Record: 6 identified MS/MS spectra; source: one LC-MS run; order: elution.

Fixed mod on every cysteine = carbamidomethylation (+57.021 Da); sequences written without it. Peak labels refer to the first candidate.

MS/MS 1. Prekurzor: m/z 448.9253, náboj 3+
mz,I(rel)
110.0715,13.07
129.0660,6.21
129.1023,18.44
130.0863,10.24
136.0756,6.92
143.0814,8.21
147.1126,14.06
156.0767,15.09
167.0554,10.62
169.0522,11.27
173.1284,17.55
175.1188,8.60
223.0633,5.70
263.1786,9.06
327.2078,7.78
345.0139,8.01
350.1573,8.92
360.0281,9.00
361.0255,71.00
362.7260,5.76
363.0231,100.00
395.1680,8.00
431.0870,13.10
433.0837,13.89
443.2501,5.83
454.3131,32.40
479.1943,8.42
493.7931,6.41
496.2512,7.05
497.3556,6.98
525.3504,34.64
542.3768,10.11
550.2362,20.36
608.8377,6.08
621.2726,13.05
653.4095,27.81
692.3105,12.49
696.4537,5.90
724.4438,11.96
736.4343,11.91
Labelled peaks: 147.1126 (y1) | 736.4343 (y5) | 493.7931 (y7++) | 608.8377 (y9++) | 496.2512 (b4) | 129.1023 (y1-H2O) | 130.0863 (y1-NH3) | 443.2501 (parent-NH3+++) | 110.0715 (imm(H)) | 136.0756 (imm(Y))
Peptide candidates:
1. KTEHLAK(+114.04)YLK, probability 0.90
Bond coverage: 5 of 9
Species: Phaffia rhodozyma
Precursor neutral mass: 1343.754 Da
Likely co-fragmented peptide: RILAAQAAAEGHH (3+, m/z 448.91): 156.0767 (y1) | 350.1573 (y3) | 454.3131 (b4) | 525.3504 (b5) | 550.2362 (y5) | 621.2726 (y6) | 653.4095 (b6) | 692.3105 (y7) | 724.4438 (b7)

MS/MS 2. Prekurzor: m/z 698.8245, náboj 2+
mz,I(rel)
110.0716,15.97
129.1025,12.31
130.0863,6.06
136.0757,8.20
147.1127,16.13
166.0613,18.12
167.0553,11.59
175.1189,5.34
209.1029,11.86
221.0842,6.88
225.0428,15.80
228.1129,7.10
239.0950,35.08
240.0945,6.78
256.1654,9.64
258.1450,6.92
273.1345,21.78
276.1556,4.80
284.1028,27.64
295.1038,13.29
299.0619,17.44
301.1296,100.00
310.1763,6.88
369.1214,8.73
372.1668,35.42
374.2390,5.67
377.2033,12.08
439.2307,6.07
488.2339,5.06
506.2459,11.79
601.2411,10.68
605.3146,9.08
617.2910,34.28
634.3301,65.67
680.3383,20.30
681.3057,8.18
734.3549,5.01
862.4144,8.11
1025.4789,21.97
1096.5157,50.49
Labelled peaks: 147.1127 (y1) | 276.1556 (y2) | 377.2033 (y3) | 506.2459 (y4) | 605.3146 (y5) | 734.3549 (y6) | 862.4144 (y7) | 1025.4789 (y8) | 1096.5157 (y9) | 617.2910 (y10++) | 301.1296 (b2) | 372.1668 (b3) | 129.1025 (y1-H2O) | 130.0863 (y1-NH3) | 258.1450 (y2-H2O) | 488.2339 (y4-H2O) | 273.1345 (a2) | 209.1029 (int HA) | 110.0716 (imm(H)) | 136.0757 (imm(Y))
Peptide candidates:
1. YHAYQEVETEK, probability 0.99
Bond coverage: 10 of 10
Species: Phaffia rhodozyma
Precursor neutral mass: 1395.634 Da

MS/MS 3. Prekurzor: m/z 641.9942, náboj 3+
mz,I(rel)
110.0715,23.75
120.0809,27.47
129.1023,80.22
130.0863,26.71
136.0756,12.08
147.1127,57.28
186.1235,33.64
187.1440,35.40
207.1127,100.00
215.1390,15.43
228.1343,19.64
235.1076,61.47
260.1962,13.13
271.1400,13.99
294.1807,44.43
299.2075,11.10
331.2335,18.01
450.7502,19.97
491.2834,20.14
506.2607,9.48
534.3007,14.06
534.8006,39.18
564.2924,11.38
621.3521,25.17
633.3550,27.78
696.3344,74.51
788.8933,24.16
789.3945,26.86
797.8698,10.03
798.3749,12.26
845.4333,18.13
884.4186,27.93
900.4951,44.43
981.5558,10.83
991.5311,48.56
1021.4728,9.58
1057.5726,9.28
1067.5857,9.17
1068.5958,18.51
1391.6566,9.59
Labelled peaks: 147.1127 (y1) | 260.1962 (y2) | 331.2335 (y3) | 884.4186 (y8) | 1021.4728 (y9) | 1391.6566 (y13) | 696.3344 (y13++) | 788.8933 (y15++) | 845.4333 (y16++) | 235.1076 (b2) | 129.1023 (y1-H2O) | 130.0863 (y1-NH3) | 207.1127 (a2) | 186.1235 (int GK) | 299.2075 (int IGK) | 110.0715 (imm(H)) | 120.0809 (imm(F)) | 136.0756 (imm(Y)) | 789.3945 (y15++ 13C)
Peptide candidates:
1. SFIGKPSVSHGSMYDALK, probability 0.90
Bond coverage: 8 of 17
Species: Phaffia rhodozyma
Precursor neutral mass: 1922.961 Da

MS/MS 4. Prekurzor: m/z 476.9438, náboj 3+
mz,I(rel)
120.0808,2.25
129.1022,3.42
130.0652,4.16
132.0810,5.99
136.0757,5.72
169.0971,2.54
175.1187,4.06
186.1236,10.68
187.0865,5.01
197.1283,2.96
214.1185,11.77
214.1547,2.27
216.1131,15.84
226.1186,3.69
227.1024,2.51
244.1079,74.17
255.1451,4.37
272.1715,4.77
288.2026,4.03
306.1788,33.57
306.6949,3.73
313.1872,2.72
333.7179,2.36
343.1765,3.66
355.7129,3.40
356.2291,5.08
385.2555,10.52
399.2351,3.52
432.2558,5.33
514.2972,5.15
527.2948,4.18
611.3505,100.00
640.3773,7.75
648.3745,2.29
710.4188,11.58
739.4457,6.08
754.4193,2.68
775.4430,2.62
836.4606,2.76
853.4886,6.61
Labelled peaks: 175.1187 (y1) | 432.2558 (y4) | 775.4430 (y6) | 313.1872 (b3) | 214.1547 (a2)
Peptide candidates:
1. QIADILTK(+114.04)GLSR, probability 0.90
Bond coverage: 4 of 11
Species: Phaffia rhodozyma
Precursor neutral mass: 1427.810 Da
Likely co-fragmented peptide: GWVPEIPR (2+, m/z 477.26): 244.1079 (b2) | 272.1715 (y2) | 343.1765 (b3) | 385.2555 (y3) | 514.2972 (y4) | 611.3505 (y5) | 710.4188 (y6)

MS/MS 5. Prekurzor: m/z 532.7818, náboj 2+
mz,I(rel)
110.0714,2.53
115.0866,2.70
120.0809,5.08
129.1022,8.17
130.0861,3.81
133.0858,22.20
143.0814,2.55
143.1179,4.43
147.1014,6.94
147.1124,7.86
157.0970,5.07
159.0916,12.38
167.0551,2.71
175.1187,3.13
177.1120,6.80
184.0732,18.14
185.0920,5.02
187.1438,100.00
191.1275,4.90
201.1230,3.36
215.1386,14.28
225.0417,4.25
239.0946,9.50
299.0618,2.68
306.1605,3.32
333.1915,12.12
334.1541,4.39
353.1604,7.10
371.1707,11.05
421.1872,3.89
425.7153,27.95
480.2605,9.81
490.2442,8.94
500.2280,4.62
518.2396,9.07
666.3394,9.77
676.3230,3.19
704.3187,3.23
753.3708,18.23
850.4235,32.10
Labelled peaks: 147.1124 (y1) | 333.1915 (y2) | 480.2605 (y3) | 666.3394 (y4) | 753.3708 (y5) | 850.4235 (y6) | 425.7153 (y6++) | 215.1386 (b2) | 129.1022 (y1-H2O) | 130.0861 (y1-NH3) | 187.1438 (a2) | 157.0970 (int PS-CO) | 185.0920 (int PS) | 306.1605 (int WF-CO) | 334.1541 (int WF) | 353.1604 (int PSW-H2O) | 371.1707 (int PSW) | 421.1872 (int SWF) | 518.2396 (int PSWF) | 704.3187 (int PSWFW) | 120.0809 (imm(F)) | 159.0916 (imm(W))
Peptide candidates:
1. TLPSWFWK, probability 0.99
Bond coverage: 6 of 7
Species: Phaffia rhodozyma
Precursor neutral mass: 1063.549 Da

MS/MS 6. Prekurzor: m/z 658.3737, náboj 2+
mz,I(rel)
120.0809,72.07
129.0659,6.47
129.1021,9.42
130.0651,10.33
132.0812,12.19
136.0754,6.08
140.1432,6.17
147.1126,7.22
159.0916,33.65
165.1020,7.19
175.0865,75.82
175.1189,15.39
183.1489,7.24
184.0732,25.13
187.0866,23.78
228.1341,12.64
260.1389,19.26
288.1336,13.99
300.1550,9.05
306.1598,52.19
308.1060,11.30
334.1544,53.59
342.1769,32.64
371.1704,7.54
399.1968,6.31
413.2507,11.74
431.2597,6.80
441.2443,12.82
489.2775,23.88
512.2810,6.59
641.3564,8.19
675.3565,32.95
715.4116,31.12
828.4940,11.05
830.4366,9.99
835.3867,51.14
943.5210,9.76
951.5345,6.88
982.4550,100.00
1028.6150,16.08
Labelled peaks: 147.1126 (y1) | 715.4116 (y7) | 828.4940 (y8) | 1028.6150 (y10) | 288.1336 (b2) | 129.1021 (y1-H2O) | 371.1704 (b3-H2O) | 260.1389 (a2) | 228.1341 (int GLG) | 120.0809 (imm(F)) | 159.0916 (imm(W))
Peptide candidates:
1. TWTVLPFGLGPK, probability 0.90
Bond coverage: 4 of 11
Species: Phaffia rhodozyma
Precursor neutral mass: 1314.733 Da

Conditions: Sample origin: Phaffia rhodozyma. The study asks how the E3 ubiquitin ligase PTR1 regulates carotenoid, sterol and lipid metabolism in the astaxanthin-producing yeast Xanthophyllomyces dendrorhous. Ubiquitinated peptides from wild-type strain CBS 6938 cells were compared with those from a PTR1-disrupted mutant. Experimental condition: strain: CBS 6938; genotype: wild type; material: cells; time: 12 h culture; extract: K-ε-GG ubiquitin remnant peptide enrichment. Protein cleavage by trypsin. Precursors were fragmented using HCD; instrument: Q Exactive HF-X.